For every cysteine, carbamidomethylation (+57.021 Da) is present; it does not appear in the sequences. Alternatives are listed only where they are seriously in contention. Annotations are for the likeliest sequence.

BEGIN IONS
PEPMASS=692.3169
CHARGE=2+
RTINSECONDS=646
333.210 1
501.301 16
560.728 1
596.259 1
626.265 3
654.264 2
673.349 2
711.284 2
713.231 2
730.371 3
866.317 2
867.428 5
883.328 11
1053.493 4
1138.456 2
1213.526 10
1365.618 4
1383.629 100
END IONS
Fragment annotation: 333.210 (y3) | 501.301 (y5) | 560.728 (b12-H2O^2) | 626.265 (a6) | 654.264 (b6) | 673.349 (y7) | 711.284 (b7) | 730.371 (y8) | 867.428 (y9) | 883.328 (b9) | 1053.493 (y11) | 1138.456 (b12) | 1213.526 (y12) | 1383.629 (prec)
Candidate peptides:
1. GICGEHGGDPASVK (confident, 99%)
Modifications: only the fixed ones; Elemental formula: C56H90N18O21S; Error: -4.1 ppm; Species: Akkermansia muciniphila; Precursor neutral mass: 1382.619 Da

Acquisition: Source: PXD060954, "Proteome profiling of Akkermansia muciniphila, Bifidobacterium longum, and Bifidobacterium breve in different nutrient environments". Species of origin: Akkermansia muciniphila ATCC BAA-835. Sample conditions: strain: ATCC BAA-835; treatment: monoculture; medium: BHI base medium; material: cell pellet; time: 24 h. The protein sample was treated with trypsin for digestion. Instrument for these spectra: timsTOF Pro.